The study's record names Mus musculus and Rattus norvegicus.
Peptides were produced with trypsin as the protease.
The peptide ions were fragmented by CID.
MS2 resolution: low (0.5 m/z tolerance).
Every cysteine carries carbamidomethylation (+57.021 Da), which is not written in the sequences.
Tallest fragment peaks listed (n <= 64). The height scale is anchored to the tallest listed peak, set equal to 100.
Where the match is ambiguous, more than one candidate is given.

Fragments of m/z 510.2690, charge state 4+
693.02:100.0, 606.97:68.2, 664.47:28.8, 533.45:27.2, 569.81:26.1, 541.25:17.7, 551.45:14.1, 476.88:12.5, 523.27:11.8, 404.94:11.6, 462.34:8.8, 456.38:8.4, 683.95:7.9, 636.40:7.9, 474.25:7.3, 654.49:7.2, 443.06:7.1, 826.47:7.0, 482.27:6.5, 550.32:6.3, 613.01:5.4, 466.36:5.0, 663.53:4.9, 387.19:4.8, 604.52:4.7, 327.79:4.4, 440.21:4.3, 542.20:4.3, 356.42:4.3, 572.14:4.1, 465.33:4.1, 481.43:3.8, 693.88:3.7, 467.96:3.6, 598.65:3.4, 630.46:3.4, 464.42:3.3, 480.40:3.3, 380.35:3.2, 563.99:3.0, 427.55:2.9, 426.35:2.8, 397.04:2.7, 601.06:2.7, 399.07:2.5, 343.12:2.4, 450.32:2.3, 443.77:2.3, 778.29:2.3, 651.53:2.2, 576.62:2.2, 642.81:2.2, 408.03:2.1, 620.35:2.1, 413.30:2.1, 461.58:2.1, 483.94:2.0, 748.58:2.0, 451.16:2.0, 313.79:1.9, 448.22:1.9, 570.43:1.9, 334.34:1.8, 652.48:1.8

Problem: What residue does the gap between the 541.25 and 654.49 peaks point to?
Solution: That is a gap of 113.24, so it matches leucine or isoleucine (L/I) (residue mass 113.08).

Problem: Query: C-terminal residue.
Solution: Lysine, i.e. K.

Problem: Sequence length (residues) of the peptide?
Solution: Number of residues: 19.

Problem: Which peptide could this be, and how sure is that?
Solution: IDSAPGLGDFLQLHIEQGK
Assignment confidence: very high
Lower-ranked matches: nothing close

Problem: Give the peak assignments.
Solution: 476.88 is y8^2; 533.45 is y9^2; 606.97 is y10^2; 693.02 is y12^2; 462.34 is y12^3; 551.45 is y15^3; 387.19 is b4; 541.25 is b6; 654.49 is b7; 523.27 is b6-H2O; 404.94 is b9-H2O^2 or y10^3; 456.38 is a5 or y12-H2O^3; 664.47 is y11^2 or b13^2; 542.20 is b6 13C